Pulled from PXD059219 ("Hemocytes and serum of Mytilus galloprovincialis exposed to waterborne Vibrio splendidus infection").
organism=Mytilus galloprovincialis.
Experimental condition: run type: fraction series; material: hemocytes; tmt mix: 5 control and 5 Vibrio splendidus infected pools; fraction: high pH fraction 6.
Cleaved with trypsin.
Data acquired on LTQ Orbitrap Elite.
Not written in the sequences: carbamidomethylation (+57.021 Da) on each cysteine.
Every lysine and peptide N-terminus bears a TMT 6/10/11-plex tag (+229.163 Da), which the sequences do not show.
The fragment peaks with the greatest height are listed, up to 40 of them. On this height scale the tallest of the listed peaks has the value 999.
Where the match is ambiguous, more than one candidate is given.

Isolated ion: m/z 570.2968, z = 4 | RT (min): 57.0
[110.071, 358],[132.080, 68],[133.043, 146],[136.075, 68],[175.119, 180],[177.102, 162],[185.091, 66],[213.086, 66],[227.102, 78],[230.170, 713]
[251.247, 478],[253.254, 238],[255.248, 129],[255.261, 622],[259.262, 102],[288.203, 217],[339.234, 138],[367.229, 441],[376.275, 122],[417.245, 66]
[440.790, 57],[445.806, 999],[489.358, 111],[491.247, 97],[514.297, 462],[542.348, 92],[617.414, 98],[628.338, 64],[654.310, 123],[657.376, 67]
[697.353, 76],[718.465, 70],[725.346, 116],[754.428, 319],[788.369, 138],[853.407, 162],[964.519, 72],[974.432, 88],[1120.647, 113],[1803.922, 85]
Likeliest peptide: HPSKPDPSGECNPELR [0.99]
Molecular formula: C91[13C]8H158N26[15N]2O31S; Calculated mass: 2277.1578 Da; Intensity explained: 46%
Explained peaks: imm H = 110.071; imm C(cam) = 133.043; y1 = 175.119; tag ion = 230.170; y2 = 288.203; a1 = 339.234; b1 = 367.229; y3 = 417.245; y4 = 514.297; internal-PSK = 542.348; y5 = 628.338; internal-SKPD = 657.376; internal-PSKPD = 754.428; y6 = 788.369; y8 = 974.432; b6 = 1120.647